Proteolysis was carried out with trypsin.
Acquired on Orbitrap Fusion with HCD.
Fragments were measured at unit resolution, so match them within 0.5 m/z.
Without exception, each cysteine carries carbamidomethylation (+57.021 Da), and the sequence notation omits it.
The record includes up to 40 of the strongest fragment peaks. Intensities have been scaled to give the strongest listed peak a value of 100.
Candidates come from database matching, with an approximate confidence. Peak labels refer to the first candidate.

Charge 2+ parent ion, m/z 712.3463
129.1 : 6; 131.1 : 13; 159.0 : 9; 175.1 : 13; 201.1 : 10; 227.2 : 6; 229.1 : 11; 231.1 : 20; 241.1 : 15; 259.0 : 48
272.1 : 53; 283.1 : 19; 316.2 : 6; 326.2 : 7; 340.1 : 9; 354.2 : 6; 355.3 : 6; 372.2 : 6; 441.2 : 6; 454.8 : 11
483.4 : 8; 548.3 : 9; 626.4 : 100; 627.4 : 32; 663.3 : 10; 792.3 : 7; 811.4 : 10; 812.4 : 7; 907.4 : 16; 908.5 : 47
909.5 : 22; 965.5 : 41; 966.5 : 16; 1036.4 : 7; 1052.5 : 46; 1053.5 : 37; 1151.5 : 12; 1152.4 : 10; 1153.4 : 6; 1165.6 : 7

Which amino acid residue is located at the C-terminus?
It is arginine (R).

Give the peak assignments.
175.1 (y1), 272.1 (y2), 626.4 (y5), 811.4 (y7), 908.5 (y8), 454.8 (y8^2+), 965.5 (y9), 483.4 (y9^2+), 1052.5 (y10), 1165.6 (y11), 259.0 (b2), 372.2 (b3), 241.1 (b2-18), 354.2 (b3-18), 441.2 (b4-18), 231.1 (a2), 627.4 (y5 M+1), 909.5 (y8 M+1), 966.5 (y9 M+1), 1053.5 (y10 M+1)

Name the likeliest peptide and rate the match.
- EEISGPGQPQEPR - 99%

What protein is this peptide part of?
Solute carrier family 43 member 3 (A0A8D0ZBX9), residues 269 to 281 (not unique: other genes encoding it, 18).

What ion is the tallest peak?
Assignment for m/z 626.4: y5, i.e. the last 5 residues (PQEPR), charge 1+.

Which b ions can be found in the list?
b2 and b3.

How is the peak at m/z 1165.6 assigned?
mz=1165.6; ion=y11; description=the last 11 residues (ISGPGQPQEPR), charge 1+